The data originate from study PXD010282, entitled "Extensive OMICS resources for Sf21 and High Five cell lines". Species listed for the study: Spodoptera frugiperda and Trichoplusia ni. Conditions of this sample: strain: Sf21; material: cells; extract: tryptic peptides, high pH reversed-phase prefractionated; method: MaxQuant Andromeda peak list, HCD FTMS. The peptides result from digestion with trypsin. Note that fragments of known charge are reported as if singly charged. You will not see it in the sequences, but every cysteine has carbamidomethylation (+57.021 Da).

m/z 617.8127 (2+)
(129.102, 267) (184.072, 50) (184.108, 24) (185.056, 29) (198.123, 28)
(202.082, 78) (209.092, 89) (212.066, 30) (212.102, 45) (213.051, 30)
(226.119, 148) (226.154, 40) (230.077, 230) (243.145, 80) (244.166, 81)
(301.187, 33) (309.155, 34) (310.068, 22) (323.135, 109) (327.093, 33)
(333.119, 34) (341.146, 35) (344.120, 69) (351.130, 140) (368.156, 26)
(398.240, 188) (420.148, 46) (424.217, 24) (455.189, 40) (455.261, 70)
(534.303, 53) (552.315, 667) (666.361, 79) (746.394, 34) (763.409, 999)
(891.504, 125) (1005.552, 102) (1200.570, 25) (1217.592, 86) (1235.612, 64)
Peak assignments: 244.166 -> y2 +PK; 301.187 -> y3 +G; 398.240 -> y4 +P; 455.261 -> y5 +G; 552.315 -> y6 +P; 666.361 -> y7 +N; 763.409 -> y8 +P; 891.504 -> y9 +K; 1005.552 -> y10 +N; 230.077 -> b2 +ND; 344.120 -> b3 +N; 129.102 -> y1-H2O; 226.154 -> y2-H2O; 212.066 -> b2-H2O; 213.051 -> b2-NH3; 327.093 -> b3-NH3; 455.189 -> b4-NH3; 202.082 -> a2; 184.108 -> internal PN-CO; 212.102 -> internal PN; 243.145 -> internal NK; 309.155 -> internal PNP
Peptide candidates:
1) NDNKPNPGPGPK - confident, 99%
Mods: none
Elemental formula: C52H83N17O18
Monoisotopic mass: 1233.6102 Da
Mass error: +0.5 ppm
Bond coverage: 9 of 11
From protein: E3 ubiquitin-protein ligase (LOC118264759, A0A2H1VK71)